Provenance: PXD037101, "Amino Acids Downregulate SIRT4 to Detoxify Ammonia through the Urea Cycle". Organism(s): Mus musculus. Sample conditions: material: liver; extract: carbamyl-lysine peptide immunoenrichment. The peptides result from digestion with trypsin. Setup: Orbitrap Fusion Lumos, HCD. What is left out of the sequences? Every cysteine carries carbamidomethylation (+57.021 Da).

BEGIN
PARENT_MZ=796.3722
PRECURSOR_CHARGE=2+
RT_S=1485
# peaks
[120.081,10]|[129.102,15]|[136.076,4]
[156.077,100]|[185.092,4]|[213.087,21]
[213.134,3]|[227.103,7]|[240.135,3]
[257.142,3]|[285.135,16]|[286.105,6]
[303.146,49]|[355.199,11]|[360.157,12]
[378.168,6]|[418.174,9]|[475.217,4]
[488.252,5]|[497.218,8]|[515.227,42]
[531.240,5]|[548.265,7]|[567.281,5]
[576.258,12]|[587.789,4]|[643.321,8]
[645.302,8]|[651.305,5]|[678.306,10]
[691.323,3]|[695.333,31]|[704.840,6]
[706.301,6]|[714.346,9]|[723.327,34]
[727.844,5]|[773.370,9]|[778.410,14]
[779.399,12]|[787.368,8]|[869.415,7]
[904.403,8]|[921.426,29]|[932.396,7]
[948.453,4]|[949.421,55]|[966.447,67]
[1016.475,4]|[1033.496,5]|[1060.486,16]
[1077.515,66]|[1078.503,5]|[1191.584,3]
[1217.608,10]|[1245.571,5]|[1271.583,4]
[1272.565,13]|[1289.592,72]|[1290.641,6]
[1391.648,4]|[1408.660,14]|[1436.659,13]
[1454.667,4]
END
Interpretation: RTGCTFPEKPDFH
Match confidence: very high, 99%
Calculated monoisotopic mass: 1590.7249 Da
Bonds covered: 7 of 12
Protein: Adenosine kinase (Adk, P55264)
Protein's organism: Mus musculus
Neutral mass: 1590.730 Da
Fragment matches: 120.081 [imm. F]; 156.077 [y1]; 185.092 [int PD-CO]; 213.087 [int PD]; 227.103 [int PE]; 285.135 [y2-H2O]; 303.146 [y2]; 355.199 [int PEK]; 360.157 [int PDF]; 378.168 [y6-NH3(2+)]; 418.174 [y3]; 475.217 [int TFPE]; 488.252 [int KPDF]; 497.218 [y4-H2O]; 515.227 [y4]; 548.265 [a5]; 567.281 [int PEKPD]; 576.258 [b5]; 587.789 [b10(2+)]; 643.321 [y5]; 645.302 [b11(2+)]; 695.333 [a6]; 706.301 [b6-NH3]; 714.346 [int PEKPDF]; 723.327 [b6]; 787.368 [precursor-H2O(2+)]; 869.415 [y7]; 921.426 [a8]; 932.396 [b8-NH3]; 949.421 [b8]; 1016.475 [y8]; 1060.486 [b9-NH3]; 1077.515 [b9]; 1271.583 [b11-H2O]; 1272.565 [b11-NH3]; 1289.592 [b11]; 1436.659 [b12]